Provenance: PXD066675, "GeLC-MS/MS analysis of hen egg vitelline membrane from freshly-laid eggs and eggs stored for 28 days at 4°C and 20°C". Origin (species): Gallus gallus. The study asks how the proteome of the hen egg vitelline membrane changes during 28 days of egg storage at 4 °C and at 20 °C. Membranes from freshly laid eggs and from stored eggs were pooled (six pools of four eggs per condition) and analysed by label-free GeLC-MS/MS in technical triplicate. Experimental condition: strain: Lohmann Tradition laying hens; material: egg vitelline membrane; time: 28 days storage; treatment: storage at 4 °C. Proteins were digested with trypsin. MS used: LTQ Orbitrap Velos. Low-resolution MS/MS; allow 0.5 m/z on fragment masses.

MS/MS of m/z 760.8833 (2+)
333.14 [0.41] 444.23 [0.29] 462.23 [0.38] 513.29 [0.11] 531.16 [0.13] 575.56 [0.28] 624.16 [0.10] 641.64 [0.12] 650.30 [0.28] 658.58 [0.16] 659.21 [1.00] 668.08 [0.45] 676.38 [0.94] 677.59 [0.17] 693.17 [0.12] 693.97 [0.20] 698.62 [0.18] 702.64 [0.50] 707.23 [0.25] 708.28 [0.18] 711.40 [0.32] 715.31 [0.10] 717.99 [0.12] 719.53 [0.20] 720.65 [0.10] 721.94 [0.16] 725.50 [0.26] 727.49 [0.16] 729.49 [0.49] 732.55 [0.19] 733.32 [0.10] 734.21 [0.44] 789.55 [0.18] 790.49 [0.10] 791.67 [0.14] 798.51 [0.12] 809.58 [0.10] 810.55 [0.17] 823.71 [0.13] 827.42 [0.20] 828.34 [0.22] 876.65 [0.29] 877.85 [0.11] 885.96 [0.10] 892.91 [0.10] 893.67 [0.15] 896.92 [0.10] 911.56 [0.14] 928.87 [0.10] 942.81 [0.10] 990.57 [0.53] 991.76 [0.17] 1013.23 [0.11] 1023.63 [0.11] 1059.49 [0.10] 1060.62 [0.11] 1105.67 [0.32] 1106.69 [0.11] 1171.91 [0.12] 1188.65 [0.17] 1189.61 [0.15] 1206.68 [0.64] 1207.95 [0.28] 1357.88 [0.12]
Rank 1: VSQTDNSITLEWK
ID confidence: very high, 99%
Modified residues: none
Elemental formula: C66H105N17O24
Calculated mass: 1519.7518 Da
Intensity explained: 45%
Bonds covered: 11 of 12
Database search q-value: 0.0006
Interpreted peaks: 333.14 y2; 444.23 y3-H2O; 462.23 y3; 513.29 b5-H2O; 531.16 b5; 575.56 y4; 668.08 y11²⁺; 676.38 y5; 711.40 y12²⁺; 715.31 b7-NH3; 732.55 b7; 789.55 y6; 790.49 y6 iso1; 827.42 b8-H2O; 876.65 y7; 990.57 y8; 991.76 y8 iso1; 1059.49 b10; 1105.67 y9; 1106.69 y9 iso1; 1188.65 b11; 1189.61 b11 iso1; 1206.68 y10